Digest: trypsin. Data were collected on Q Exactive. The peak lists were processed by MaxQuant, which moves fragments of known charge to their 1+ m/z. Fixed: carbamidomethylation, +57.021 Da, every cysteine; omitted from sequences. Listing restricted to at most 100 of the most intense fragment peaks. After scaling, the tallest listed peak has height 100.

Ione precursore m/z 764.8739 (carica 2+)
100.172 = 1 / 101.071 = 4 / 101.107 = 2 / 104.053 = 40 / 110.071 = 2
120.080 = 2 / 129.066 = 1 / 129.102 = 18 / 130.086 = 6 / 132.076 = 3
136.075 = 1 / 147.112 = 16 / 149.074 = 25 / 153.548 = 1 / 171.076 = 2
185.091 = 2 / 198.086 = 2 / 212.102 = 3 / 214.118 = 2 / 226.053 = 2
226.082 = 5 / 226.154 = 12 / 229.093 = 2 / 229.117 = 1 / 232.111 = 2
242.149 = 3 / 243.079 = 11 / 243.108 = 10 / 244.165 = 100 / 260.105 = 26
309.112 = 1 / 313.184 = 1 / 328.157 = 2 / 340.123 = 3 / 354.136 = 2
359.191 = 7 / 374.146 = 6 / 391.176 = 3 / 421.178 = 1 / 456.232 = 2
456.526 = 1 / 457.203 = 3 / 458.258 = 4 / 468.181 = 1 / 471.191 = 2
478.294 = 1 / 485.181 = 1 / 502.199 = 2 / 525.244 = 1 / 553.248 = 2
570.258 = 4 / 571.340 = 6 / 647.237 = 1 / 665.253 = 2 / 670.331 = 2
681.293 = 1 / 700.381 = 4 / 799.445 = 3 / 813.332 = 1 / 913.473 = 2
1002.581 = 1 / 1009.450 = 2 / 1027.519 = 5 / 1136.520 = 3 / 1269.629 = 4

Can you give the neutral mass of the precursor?
Multiplying (m/z − 1.00728) by 2 gives a neutral mass of 1527.733 Da.

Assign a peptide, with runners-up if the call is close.
MQNQNNVEIVDPK
Assignment confidence: 99%

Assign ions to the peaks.
101.071 Q immonium, 101.107 K immonium, 104.053 M immonium, 129.102 y1-H2O, 130.086 y1-NH3, 147.112 y1, 214.118 internal NV, 226.154 y2-H2O, 229.093 internal NN, 229.117 internal VE, 232.111 a2, 243.079 b2-NH3, 243.108 internal QN, 244.165 y2, 260.105 b2, 328.157 internal NNV, 359.191 y3, 374.146 b3, 457.203 internal NNVE, 458.258 y4, 471.191 internal NQNN, 485.181 b4-NH3, 502.199 b4, 571.340 y5, 700.381 y6, 799.445 y7, 913.473 y8, 1027.519 y9, 1269.629 y11

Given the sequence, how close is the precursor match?
The theoretical m/z is 764.8748, which gives an error of -1.2 ppm.

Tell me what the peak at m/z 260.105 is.
The peak at m/z 260.105 belongs to b2, i.e. the first 2 residues (MQ), charge 1+.

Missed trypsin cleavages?
No missed cleavages.

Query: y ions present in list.
y1, y2, y3, y4, y5, y6, y7, y8, y9 and y11.